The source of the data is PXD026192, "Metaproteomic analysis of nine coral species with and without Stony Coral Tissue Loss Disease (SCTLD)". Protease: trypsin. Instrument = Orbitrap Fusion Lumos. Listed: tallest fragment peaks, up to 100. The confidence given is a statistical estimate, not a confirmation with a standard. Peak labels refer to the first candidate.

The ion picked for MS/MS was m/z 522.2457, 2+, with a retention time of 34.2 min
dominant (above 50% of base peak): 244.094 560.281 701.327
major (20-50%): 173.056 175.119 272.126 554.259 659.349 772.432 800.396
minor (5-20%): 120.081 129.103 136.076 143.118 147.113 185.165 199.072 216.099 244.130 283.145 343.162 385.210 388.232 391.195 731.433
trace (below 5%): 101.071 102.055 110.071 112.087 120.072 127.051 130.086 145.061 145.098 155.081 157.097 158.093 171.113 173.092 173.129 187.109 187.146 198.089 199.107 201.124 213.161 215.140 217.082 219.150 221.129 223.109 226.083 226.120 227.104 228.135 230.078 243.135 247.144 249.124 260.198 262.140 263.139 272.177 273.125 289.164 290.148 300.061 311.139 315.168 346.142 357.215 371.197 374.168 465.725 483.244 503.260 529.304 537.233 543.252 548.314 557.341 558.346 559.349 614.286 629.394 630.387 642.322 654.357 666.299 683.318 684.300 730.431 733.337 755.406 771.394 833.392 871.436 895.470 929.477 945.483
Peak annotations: Imm-R-17 (112.087); Imm-F (120.081); Imm-Y (136.076); internal AV-28 (143.118); a2 (145.061); y1-17 (158.093); internal AV (171.113); b2 (173.056); y1 (175.119); internal TN(+0.98)-18 (199.072); a3 (216.099); internal TN(+0.98) (217.082); internal VF-28 (219.150); b3-18 (226.083); internal GAV (228.135); b3 (244.094); internal VF (247.144); internal FY-28 (283.145); y2 (290.148); internal FY (311.139); a4 (315.168); b4 (343.162); y3-17 (374.168); y3 (391.195); y4-17 (537.233); y4 (554.259); y5-18 (683.318); y5-17 (684.300); y5 (701.327); y6 (800.396); y7 (871.436)
Candidate peptides:
* DGAVFYTN(+0.98)R [high, 98%]
Elemental formula: C46H66N12O16 | Theoretical neutral mass: 1042.4720 Da | Mass error: +4.7 ppm | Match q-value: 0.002